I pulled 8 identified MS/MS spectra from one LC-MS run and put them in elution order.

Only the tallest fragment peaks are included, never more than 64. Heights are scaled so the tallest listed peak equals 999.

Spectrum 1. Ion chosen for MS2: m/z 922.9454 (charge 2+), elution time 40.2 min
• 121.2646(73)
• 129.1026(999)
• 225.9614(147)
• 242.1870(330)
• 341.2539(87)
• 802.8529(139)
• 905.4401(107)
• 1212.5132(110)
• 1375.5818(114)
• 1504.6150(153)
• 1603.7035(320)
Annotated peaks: y9 at 1212.5132, y10 +Y at 1375.5818, y11 +E at 1504.6150, y12 +V at 1603.7035, b2 +LK at 242.1870, b3 +V at 341.2539, y1-H2O at 129.1026
Interpretation: LKVEYEEEEYEKEK
Conf.: 90%

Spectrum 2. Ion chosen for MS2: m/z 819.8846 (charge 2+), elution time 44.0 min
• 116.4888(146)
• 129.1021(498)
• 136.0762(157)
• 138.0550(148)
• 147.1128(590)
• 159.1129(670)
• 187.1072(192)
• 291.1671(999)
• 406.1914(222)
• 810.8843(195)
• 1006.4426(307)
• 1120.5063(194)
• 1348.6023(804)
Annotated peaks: y1 +K at 147.1128, y3 +GS at 291.1671, y4 +D at 406.1914, b2 +SV at 187.1072, b8 at 1006.4426, b9 +N at 1120.5063, b11 +LD at 1348.6023, y1-H2O at 129.1021, a2 at 159.1129, prec-H2O 2+ at 810.8843
Interpretation: SVEEERFENLDGSK
Conf.: 90%

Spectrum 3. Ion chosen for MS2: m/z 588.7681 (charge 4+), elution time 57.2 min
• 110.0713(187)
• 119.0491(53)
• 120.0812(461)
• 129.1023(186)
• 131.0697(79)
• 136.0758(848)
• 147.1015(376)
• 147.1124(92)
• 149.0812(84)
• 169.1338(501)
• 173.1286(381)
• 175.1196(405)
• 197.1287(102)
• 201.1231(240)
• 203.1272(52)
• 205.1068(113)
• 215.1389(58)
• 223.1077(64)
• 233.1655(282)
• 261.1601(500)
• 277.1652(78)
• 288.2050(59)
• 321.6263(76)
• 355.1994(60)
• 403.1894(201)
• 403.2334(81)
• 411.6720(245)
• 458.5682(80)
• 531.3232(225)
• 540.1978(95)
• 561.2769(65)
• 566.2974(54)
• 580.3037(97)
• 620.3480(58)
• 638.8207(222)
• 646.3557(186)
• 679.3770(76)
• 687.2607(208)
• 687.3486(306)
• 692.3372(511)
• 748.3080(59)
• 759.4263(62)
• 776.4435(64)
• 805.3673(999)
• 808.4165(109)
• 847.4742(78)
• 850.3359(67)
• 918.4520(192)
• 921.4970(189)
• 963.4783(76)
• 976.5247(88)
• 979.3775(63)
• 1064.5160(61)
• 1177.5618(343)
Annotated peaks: y1 +R at 175.1196, y3 +LD at 403.2334, y4 +K at 531.3232, y5 +D at 646.3557, y6 +L at 759.4263, y10 at 1177.5618, y11 2+ +V at 638.8207, y12 2+ +P at 687.3486, y12 3+ at 458.5682, b5 at 540.1978, b6 +F at 687.2607, b7 +Y at 850.3359, b8 +E at 979.3775, imm(H) at 110.0713, imm(F) at 120.0812, imm(Y) at 136.0758
Interpretation: AC[+57.0215]HGNFYEPVGSNC[+57.0215]LDKLDR
Conf.: 99%

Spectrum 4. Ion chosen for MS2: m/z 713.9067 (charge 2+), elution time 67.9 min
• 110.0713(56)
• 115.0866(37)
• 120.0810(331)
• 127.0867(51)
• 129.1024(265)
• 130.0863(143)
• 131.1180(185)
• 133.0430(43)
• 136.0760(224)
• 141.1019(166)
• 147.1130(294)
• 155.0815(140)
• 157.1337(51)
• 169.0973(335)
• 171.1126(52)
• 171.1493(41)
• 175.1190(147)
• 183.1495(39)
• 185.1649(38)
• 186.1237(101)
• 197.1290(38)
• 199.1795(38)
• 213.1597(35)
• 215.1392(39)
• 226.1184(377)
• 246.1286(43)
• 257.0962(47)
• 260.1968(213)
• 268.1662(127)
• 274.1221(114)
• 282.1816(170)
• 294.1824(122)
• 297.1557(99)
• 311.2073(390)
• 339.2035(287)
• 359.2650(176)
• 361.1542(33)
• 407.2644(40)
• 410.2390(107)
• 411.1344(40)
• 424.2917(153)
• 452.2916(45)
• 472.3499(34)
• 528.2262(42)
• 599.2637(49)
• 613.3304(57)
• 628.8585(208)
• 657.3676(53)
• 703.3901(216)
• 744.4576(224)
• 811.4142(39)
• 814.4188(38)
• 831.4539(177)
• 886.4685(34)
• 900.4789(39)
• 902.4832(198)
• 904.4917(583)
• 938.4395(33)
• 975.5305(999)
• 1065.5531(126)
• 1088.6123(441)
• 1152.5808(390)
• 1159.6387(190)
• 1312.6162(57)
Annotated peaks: y1 +K at 147.1130, y2 +L at 260.1968, y3 +V at 359.2650, y4 +I at 472.3499, y7 +GNT at 744.4576, y8 +C[+57.0215] at 904.4917, y9 +A at 975.5305, y10 +L at 1088.6123, y12 2+ +PA at 628.8585, y13 2+ +G at 657.3676, b2 +IG at 171.1126, b3 +P at 268.1662, b4 +A at 339.2035, b5 +L at 452.2916, y1-H2O at 129.1024, y1-NH3 at 130.0863, b10-NH3 at 938.4395, a4 at 311.2073, a5 at 424.2917, int. GP-CO at 127.0867, int. PA-CO at 141.1019, int. GP at 155.0815, int. PA at 169.0973, int. IV-CO at 185.1649, int. TI-H2O at 197.1290, int. IV at 213.1597, int. TI at 215.1392, int. GPA at 226.1184, int. PAL at 282.1816, imm(C(cam)) at 133.0430
Interpretation: IGPALAC[+57.0215]GNTIVLK
Conf.: 99%
Looks chimeric with: IC[+57.0215]SYAQGMNLIR/2 at m/z 713.35, with y1 at 175.1190, b2 at 274.1221, b3 at 361.1542, y6 at 703.3901, y7 at 831.4539, y8 at 902.4832, y9 at 1065.5531, y10 at 1152.5808, y11 at 1312.6162

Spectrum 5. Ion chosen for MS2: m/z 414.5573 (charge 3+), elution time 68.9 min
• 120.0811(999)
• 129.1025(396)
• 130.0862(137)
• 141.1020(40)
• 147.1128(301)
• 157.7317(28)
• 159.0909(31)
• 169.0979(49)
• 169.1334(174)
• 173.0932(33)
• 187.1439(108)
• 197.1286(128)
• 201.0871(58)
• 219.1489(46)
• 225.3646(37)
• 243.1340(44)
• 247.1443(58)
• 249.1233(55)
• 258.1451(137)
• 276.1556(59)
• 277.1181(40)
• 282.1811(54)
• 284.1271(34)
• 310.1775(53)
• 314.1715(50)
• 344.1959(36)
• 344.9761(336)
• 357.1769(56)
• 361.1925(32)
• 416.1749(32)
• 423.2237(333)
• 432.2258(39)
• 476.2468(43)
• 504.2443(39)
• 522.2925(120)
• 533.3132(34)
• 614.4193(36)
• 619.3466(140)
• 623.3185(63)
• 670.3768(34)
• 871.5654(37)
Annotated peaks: y1 +K at 147.1128, y2 +E at 276.1556, y3 +F at 423.2237, y4 +V at 522.2925, y5 +P at 619.3466, y5 2+ at 310.1775, b4 at 476.2468, b5 +F at 623.3185, y1-H2O at 129.1025, y1-NH3 at 130.0862, y2-H2O at 258.1451, int. PV-CO at 169.1334, int. AE-CO at 173.0932, int. PV at 197.1286, int. AE at 201.0871, int. VF-CO at 219.1489, int. VF at 247.1443, int. EF-CO at 249.1233, int. EF at 277.1181, int. FPV at 344.1959, imm(F) at 120.0811
Interpretation: FKAEFPVFEK
Conf.: 99%

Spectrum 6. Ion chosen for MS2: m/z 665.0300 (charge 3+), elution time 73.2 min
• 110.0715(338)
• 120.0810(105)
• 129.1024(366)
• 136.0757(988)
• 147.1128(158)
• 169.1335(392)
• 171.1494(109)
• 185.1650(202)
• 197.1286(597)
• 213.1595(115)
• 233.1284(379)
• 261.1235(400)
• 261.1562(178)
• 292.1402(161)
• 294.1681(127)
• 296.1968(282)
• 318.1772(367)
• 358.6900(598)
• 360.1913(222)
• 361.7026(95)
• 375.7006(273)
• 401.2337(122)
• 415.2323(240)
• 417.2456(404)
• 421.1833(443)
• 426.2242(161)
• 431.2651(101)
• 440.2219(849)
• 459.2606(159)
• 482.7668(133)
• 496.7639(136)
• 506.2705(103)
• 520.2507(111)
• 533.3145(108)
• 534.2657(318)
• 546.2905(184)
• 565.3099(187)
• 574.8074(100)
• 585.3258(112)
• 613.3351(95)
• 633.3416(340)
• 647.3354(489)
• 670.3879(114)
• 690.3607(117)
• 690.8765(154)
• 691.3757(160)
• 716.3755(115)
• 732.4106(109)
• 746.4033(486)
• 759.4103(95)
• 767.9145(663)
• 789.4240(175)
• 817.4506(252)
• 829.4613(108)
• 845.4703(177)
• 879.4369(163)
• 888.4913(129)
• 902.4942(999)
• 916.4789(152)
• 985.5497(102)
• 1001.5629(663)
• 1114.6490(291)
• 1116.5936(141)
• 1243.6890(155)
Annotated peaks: y1 +K at 147.1128, y2 +N at 261.1562, y3 +G at 318.1772, y4 +V at 417.2456, y5 +E at 546.2905, y6 +T at 647.3354, y7 +V at 746.4033, y8 +V at 845.4703, y9 +G at 902.4942, y10 +V at 1001.5629, y11 +I at 1114.6490, y12 +E at 1243.6890, y13 2+ +H at 690.8765, y15 2+ +PG at 767.9145, y16 2+ +V at 817.4506, b2 +YP at 261.1235, b3 +V at 360.1913, b4 +V at 459.2606, b6 +PG at 613.3351, b7 2+ +H at 375.7006, b8 +E at 879.4369, b8 2+ at 440.2219, b9 2+ +I at 496.7639, b11 2+ +VG at 574.8074, y1-H2O at 129.1024, a2 at 233.1284, a4 at 431.2651, int. PV-CO at 169.1335, int. IV-CO at 185.1650, int. PV at 197.1286, int. IV at 213.1595, int. PGH at 292.1402, int. PVV at 296.1968, int. PGHE at 421.1833, int. PGHEI at 534.2657, imm(H) at 110.0715, imm(Y) at 136.0757, y13 2+ iso1 at 691.3757
Interpretation: YPVVPGHEIVGVVTEVGNK
Conf.: 99%

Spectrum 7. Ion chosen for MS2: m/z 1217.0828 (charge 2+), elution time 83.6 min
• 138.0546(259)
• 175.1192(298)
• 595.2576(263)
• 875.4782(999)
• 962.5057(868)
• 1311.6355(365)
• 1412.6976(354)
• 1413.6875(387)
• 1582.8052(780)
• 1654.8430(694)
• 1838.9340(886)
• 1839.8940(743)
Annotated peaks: y1 +R at 175.1192, y7 at 875.4782, y8 +S at 962.5057, y10 +YW at 1311.6355, y11 +T at 1412.6976, y13 +GL at 1582.8052, y16 +GQA at 1838.9340, b5 at 595.2576
Interpretation: AM[+15.9949]YNVGQAGLTYWSPNVNIYR
Conf.: 90%

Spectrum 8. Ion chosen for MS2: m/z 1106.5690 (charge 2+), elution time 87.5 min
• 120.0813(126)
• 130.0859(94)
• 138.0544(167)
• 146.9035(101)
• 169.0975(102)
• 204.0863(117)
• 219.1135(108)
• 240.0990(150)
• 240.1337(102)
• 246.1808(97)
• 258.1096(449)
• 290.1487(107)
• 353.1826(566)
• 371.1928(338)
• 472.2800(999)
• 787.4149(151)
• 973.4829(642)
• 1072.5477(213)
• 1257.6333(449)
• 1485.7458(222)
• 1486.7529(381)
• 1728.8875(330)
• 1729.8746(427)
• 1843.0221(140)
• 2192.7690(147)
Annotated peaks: y2 +VK at 246.1808, y4 +PE at 472.2800, y7 +SLD at 787.4149, y9 +GE at 973.4829, y10 +V at 1072.5477, y12 +NA at 1257.6333, y14 +DI at 1485.7458, y17 +GSV at 1728.8875, b2 +EQ at 258.1096, b3 +L at 371.1928, y1-NH3 at 130.0859, b2-H2O at 240.0990, b3-H2O at 353.1826, y14 iso1 at 1486.7529
Interpretation: EQLLGSVDINAVGESLDPEVK
Conf.: 99%

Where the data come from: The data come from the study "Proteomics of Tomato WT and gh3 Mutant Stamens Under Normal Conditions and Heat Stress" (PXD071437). Species: Solanum lycopersicum. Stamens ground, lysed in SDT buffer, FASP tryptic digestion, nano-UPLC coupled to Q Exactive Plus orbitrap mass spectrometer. The sample: strain: Micro-Tom; material: stamens from 10 mm floral buds. Proteins were subjected to digestion with trypsin.